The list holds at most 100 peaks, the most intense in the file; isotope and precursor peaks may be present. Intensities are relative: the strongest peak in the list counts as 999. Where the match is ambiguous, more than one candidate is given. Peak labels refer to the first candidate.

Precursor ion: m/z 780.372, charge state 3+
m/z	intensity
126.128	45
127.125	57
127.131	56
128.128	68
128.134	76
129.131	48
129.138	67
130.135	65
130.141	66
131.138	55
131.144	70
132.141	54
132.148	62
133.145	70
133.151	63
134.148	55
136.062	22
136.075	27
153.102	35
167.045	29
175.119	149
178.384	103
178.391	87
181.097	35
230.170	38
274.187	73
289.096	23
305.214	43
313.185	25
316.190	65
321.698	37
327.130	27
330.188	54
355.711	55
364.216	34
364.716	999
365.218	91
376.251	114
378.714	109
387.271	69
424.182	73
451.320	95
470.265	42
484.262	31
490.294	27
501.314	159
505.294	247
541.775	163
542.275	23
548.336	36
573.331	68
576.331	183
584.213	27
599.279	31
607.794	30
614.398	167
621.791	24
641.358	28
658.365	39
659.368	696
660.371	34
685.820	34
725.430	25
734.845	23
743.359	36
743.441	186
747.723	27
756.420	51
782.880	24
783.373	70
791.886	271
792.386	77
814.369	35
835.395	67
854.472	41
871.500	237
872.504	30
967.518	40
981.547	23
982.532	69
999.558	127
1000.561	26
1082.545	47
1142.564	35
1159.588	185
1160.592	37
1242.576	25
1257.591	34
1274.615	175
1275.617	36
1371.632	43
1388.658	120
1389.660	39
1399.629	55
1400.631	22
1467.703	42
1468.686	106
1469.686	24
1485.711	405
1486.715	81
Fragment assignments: 175.119 (y1 +R), 274.187 (y2 +V), 387.271 (y3 +L), 501.314 (y4 +N), 614.398 (y5 +L), 743.441 (y6 +E), 871.500 (y7 +Q), 999.558 (y8 +Q), 1159.588 (y9 +C(+57.02)), 1274.615 (y10 +D), 1388.658 (y11 +N), 1485.711 (y12 +P), 743.359 (y12^2+), 791.886 (y13^2+ +P), 376.251 (b1 +(+304.21)-A), 505.294 (b2 +E), 576.331 (b3 +A), 725.430 (y6-H2O), 854.472 (y7-NH3), 981.547 (y8-H2O), 982.532 (y8-NH3), 1142.564 (y9-NH3), 1257.591 (y10-NH3), 1371.632 (y11-NH3), 1467.703 (y12-H2O), 1468.686 (y12-NH3), 734.845 (y12-NH3^2+), 782.880 (y13-H2O^2+), 783.373 (y13-NH3^2+), 659.368 (b4-H3PO4), 756.420 (b5-H3PO4), 967.518 (b7-H3PO4), 1082.545 (b8-H3PO4), 1242.576 (b9-H3PO4), 548.336 (a3), 289.096 (internal-C(+57.02)Q), 327.130 (internal-PND), 424.182 (internal-PPND), 470.265 (internal-ELNL), 584.213 (internal-PPNDC(+57.02)), 305.214 (cleaved tag), 126.128 (reporter), 127.125 (reporter), 127.131 (reporter), 128.128 (reporter), 128.134 (reporter), 129.131 (reporter), 129.138 (reporter), 130.135 (reporter), 130.141 (reporter), 131.138 (reporter), 131.144 (reporter), 132.141 (reporter), 132.148 (reporter), 133.145 (reporter), 133.151 (reporter), 134.148 (reporter), 660.371 (b4-H3PO4 iso1), 792.386 (y13^2+ iso1), 872.504 (y7 iso1), 1000.561 (y8 iso1), 1160.592 (y9 iso1), 1275.617 (y10 iso1), 1389.660 (y11 iso1), 1469.686 (y12-NH3 iso1), 1486.715 (y12 iso1)
Ranking: {"(+304.21)-AEAT(+79.97)PPNDC(+57.02)QQELNLVR": "99%"}
Mods: a TMTpro tag on the N-terminus, phosphorylation on T4 and carbamidomethylation on C9; Backbone bonds with an ion: 16 of 16; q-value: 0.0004; Protein: AP-4 complex accessory subunit Tepsin (Tepsin, Q3U3N6); Taxon: Mus musculus; Observed mass: 2338.094 Da

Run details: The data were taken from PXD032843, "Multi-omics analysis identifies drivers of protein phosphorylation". The specimen is from Mus musculus. Experimental condition: strain: Collaborative Cross strains (mixed in multiplex); material: kidney; treatment: fasted 6 hours; extract: Fe-NTA phosphopeptide enrichment; multiplexed samples: male and female mice of 58 Collaborative Cross strains plus pooled reference. Enzyme: trypsin. The method of fragmentation was HCD.